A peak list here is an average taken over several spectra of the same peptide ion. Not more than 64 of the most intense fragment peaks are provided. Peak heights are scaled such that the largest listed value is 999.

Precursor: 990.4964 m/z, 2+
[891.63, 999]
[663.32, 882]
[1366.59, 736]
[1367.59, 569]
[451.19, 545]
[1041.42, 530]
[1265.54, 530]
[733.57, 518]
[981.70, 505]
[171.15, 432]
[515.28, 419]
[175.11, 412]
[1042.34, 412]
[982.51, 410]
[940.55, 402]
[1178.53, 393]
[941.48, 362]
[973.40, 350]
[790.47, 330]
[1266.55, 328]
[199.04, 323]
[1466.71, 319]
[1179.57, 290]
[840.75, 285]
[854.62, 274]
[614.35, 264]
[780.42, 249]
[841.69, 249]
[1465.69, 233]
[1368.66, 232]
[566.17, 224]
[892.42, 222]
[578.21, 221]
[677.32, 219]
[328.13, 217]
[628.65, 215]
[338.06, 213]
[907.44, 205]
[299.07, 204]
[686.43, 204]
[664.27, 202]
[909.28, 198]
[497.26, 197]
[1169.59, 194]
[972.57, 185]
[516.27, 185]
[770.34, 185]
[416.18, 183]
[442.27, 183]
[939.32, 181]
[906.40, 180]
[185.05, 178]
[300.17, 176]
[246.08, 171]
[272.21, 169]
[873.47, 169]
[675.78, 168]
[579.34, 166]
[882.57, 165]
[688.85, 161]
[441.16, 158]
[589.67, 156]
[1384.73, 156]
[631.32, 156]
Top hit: VVTTNVTSHTC(cam)TIDIYR [near certain, 99%]
Modifications: carbamidomethylation on C11 | Intensity explained: 58% | Cleavages seen: 14 of 16 | Stretches of unproven order: T12-I13
Fragment assignments: a2 = 171.15 | y1 = 175.11 | b2 = 199.04 | a3 = 272.21 | b3 = 300.17 | y2 = 338.06 | y3 = 451.19 | b5-H2O = 497.26 | b5 = 515.28 | b5 isotope = 516.27 | y4 = 566.17 | y9++ = 589.67 | b6 = 614.35 | y12++ = 733.57 | y6 = 780.42 | y13++ = 790.47 | y15-H2O++ = 882.57 | y15++ = 891.63 | b9 = 939.32 | y7 = 940.55 | precursor-H2O++ = 981.70 | y8 = 1041.42 | y8 isotope = 1042.34 | y9 = 1178.53 | y9 isotope = 1179.57 | y10 = 1265.54 | y10 isotope = 1266.55 | y11 = 1366.59 | y11 isotope = 1367.59 | y12 = 1465.69

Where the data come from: The sample was taken from Zea mays. These are HCD spectra. Fragment masses are of low resolution, good to about 0.5 m/z.